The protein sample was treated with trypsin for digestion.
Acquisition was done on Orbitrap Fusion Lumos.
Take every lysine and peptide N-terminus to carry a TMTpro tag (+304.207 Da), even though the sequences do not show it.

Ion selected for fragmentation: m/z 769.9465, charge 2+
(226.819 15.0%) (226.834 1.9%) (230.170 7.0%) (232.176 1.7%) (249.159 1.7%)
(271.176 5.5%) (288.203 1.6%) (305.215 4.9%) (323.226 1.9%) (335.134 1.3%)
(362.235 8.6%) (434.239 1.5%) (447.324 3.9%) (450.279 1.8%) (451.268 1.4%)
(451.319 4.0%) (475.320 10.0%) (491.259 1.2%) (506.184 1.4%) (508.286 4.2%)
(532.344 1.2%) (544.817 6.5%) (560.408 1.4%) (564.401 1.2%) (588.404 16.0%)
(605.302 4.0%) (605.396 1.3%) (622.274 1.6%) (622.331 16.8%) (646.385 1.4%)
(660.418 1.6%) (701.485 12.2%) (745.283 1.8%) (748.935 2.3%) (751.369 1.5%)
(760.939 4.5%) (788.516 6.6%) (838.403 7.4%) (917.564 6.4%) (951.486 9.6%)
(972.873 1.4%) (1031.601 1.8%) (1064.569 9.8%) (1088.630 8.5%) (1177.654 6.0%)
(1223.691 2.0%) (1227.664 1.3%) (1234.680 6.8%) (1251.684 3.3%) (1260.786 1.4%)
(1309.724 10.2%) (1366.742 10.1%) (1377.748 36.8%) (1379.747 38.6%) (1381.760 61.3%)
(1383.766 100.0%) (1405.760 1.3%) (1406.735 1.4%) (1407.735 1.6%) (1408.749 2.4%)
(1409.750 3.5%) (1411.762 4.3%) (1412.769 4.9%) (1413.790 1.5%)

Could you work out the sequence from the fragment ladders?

A neutral mass of 1537.878 Da follows from the precursor at m/z 769.9465 with charge 2+.

y ladder from the C-terminus, baseline water + proton = 19.018:
y2 288.203: +269.185 = tentatively L/I + R, order unknown
y3 451.268: +163.065 = Y
y4 508.286: +57.018 = G
y5 622.331: +114.045 = N
y6 751.369: +129.038 = E
y7 838.403: +87.034 = S
y8 951.486: +113.083 = L/I
y9 1064.569: +113.083 = L/I
y10 1177.654: +113.085 = L/I
Remaining mass between the last y ion and MH+: 361.23 = G with the terminal +304.21

b-ion ladder, read starting at the N-terminus, from a single proton (1.007):
b1 362.235: +361.228 = G with the terminal +304.21
b2 475.320: +113.085 = L/I
b3 588.404: +113.084 = L/I
b4 701.485: +113.081 = L/I
b5 788.516: +87.031 = S
b6 917.564: +129.048 = E
b7 1031.601: +114.037 = N
b8 1088.630: +57.029 = G
b9 1251.684: +163.054 = Y
(MH+ - H2O) less the final b ion: 269.19 = tentatively L/I + R, order unknown

What the steps support is GLLLSENGY<gap 269.185>; they leave the rest open. Any L could be I.

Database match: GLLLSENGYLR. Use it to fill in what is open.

The gap of 269.185 is LR, calculated 269.185.
Its calculated mass is 1537.879 Da, and the precursor gives 1537.878.

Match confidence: firm
Fragment assignments:
ion	m/z
y5	622.331
b3	588.404
b4	701.485
b2	475.320
y9	1064.569
y8	951.486
b1	362.235
b8	1088.630
y7	838.403
b5	788.516
b6	917.564
y10	1177.654
y2-NH3	271.176
cleaved tag	305.215
prec-H2O²⁺	760.939
y4	508.286
y5-NH3	605.302
a2	447.324
b9	1251.684
a9	1223.691
b7	1031.601
y2	288.203
y6	751.369
y3-NH3	434.239
a3	560.408
y3	451.268
int NGY	335.134
y4-NH3	491.259